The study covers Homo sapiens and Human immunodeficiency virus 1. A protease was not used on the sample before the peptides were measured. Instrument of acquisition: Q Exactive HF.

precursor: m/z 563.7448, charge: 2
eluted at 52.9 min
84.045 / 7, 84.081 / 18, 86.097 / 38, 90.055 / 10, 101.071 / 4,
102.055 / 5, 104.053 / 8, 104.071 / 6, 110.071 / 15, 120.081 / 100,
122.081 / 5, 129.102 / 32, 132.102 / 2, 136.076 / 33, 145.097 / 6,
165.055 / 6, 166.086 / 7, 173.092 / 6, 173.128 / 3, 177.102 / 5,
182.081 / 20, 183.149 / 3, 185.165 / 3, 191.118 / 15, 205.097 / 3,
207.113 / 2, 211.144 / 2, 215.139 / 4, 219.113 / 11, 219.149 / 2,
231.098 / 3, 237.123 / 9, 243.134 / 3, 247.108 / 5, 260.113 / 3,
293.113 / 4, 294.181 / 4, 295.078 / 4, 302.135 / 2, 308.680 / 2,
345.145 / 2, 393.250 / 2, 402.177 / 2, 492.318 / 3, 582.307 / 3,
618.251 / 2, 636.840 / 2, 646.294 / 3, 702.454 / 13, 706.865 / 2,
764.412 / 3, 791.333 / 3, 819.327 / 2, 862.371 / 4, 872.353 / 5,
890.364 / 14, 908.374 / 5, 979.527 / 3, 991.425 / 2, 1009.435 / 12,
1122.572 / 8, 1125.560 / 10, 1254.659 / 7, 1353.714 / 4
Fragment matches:
m/z 90.055: y1+
m/z 104.053: imm. M
m/z 110.071: imm. H
m/z 120.081: imm. F
m/z 191.118: a2+
m/z 219.113: b2+
m/z 237.123: y2+
m/z 618.251: b5+
m/z 646.294: y7+
m/z 862.371: a9+
m/z 872.353: b9-H2O+
m/z 890.364: b9+
m/z 908.374: y9+
Best match: FAMMHGGTGFA
Confidence: 99%
Modified residues: none
Monoisotopic mass: 1125.4736 Da
Mass error: +1.3 ppm
Explained intensity: 37%
Bonds covered: 5 of 10
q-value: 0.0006
Protein: Poly(rC)-binding protein 1 (PCBP1, Q15365)
Location: 248-258
Species: Homo sapiens
Precursor neutral mass: 1125.475 Da
Order taken from the database: F1-A2, G6-G9